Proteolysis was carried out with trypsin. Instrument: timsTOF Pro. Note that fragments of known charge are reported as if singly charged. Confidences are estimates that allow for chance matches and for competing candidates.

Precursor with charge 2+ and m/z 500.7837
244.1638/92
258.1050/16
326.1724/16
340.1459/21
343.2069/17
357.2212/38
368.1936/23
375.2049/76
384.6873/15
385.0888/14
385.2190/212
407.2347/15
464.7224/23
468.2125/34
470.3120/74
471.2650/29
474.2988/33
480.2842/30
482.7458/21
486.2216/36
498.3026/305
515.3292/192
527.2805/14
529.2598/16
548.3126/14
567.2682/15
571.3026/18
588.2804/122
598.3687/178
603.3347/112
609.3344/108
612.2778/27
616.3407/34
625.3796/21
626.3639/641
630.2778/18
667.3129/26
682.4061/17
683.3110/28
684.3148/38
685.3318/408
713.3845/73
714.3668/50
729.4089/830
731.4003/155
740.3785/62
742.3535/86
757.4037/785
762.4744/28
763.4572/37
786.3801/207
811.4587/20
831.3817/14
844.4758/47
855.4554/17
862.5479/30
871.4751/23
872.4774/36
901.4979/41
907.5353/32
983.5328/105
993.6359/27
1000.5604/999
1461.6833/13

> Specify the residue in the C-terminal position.
It is lysine (K).

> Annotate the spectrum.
{"y2 +PK": 244.1638, "y3 +M": 375.2049, "y5 +IQ": 616.3407, "y7 +VE": 844.4758, "b3 +RVE": 385.2190, "b4 +I": 498.3026, "b5 +Q": 626.3639, "b6 +M": 757.4037, "b3-17": 368.1936, "b4-18": 480.2842, "b5-17": 609.3344, "b6-17": 740.3785, "a3": 357.2212, "a5": 598.3687, "a6": 729.4089, "p": 1000.5604}

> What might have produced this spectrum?
RVEIQMPK, 98%